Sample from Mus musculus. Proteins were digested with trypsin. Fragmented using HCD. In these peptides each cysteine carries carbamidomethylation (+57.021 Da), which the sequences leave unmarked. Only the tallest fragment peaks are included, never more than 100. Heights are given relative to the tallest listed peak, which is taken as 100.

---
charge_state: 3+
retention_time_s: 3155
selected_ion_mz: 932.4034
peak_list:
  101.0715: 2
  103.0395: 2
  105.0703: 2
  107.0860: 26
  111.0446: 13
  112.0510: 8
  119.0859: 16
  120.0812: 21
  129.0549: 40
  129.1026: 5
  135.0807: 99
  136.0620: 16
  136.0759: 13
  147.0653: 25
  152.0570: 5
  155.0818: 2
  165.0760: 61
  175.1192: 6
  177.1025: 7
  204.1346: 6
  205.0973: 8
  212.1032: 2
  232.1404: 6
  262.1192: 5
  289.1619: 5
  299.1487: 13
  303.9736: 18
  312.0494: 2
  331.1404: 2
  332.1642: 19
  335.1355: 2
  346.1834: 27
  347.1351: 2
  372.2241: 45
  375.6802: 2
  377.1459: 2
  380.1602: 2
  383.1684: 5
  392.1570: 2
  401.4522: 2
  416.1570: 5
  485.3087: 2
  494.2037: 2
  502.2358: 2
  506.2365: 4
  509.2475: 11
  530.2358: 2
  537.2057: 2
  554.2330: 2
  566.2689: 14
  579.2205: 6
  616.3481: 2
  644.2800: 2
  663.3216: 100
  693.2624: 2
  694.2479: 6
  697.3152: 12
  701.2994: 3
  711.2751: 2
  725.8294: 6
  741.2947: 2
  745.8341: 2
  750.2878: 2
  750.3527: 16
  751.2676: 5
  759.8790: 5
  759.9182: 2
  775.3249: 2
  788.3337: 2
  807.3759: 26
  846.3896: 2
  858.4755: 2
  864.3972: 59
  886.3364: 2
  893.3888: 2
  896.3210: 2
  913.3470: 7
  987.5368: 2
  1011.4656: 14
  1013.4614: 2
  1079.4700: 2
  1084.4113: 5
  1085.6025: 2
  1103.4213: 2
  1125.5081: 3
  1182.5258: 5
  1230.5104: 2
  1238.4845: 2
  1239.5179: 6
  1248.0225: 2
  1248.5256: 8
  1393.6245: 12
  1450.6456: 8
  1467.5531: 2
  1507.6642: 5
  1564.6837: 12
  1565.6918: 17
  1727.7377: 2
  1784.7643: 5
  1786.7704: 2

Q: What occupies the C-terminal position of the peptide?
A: Arginine, i.e. R.

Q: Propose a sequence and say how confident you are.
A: SGRGFGDGYNGYGGGPGGGNFGGSPGYGGGR
Conf.: 99%

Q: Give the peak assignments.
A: {"immonium F": 120.08, "immonium Y": 136.08, "int GP": 155.08, "y1": 175.12, "int GF-CO": 177.10, "int GF": 205.10, "int GGP": 212.10, "y2": 232.14, "int NF": 262.12, "y3": 289.16, "y7++": 332.16, "int GYN": 335.14, "y4": 346.18, "y8++": 375.68, "int GFGD": 377.15, "int PGGGN": 383.17, "int GYNG": 392.16, "y11++": 506.24, "y5": 509.25, "int PGGGNF": 530.24, "y6": 566.27, "y7": 663.32, "y16++": 697.32, "y17++": 725.83, "y8": 750.35, "y9": 807.38, "y10-H2O": 846.39, "y10": 864.40, "y11": 1011.47, "y12": 1125.51, "y13": 1182.53, "y28-NH3++": 1239.52, "y28++": 1248.02, "y16": 1393.62, "y17": 1450.65, "y18": 1507.66, "y19": 1564.68, "y19 M+1": 1565.69, "y20": 1727.74}